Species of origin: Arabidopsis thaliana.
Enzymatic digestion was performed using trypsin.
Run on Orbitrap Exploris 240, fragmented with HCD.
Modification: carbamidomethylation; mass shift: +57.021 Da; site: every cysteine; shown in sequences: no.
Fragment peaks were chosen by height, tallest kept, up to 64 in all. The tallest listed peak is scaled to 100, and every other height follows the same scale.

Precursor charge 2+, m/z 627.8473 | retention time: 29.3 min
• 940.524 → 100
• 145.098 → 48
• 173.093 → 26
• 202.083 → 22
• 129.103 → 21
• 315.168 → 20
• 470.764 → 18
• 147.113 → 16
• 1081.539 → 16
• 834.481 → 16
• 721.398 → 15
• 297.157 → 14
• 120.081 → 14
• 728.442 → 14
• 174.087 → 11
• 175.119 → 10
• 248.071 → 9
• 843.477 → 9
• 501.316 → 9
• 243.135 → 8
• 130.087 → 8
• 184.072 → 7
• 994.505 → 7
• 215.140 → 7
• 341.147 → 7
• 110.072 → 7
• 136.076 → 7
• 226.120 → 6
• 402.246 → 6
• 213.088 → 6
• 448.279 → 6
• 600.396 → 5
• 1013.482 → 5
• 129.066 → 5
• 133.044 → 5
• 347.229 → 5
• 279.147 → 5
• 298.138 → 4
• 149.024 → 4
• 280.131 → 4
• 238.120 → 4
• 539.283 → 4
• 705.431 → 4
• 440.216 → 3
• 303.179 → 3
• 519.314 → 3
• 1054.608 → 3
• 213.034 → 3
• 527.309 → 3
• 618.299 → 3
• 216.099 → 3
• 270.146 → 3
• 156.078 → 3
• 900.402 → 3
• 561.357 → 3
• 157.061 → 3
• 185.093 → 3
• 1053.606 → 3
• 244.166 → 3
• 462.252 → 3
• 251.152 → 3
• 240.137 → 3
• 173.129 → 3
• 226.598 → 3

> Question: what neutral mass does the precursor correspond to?
First m/z − 1.00728, then × 2: 1253.680 Da.

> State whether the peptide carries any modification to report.
No, none to report.

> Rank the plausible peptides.
NSLPDQVVVQR
Estimated confidence: 99%

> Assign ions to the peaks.
y1 +R (175.12), y2 +Q (303.18), y3 +V (402.25), y4 +V (501.32), y6 +QV (728.44), y7 +D (843.48), y8 +P (940.52), y8^2+ (470.76), y9 +L (1053.61), y9^2+ (527.31), b2 +NS (202.08), b3 +L (315.17), y8-NH3^2+ (462.25), b2-H2O (184.07), b3-H2O (297.16), b3-NH3 (298.14), a2 (174.09), PD-CO internal (185.09), PD internal (213.09), PDQ internal (341.15), PDQV internal (440.22), PDQVV internal (539.28), y9 isotope (1054.61)
Probably co-isolated: TASCLCLTTVK, 2+, precursor 627.32. Ions: y1 (147.11), b2 (173.09), y3 (347.23), y4 (448.28), y6 (721.40), y7 (834.48), y8 (994.51), y9 (1081.54)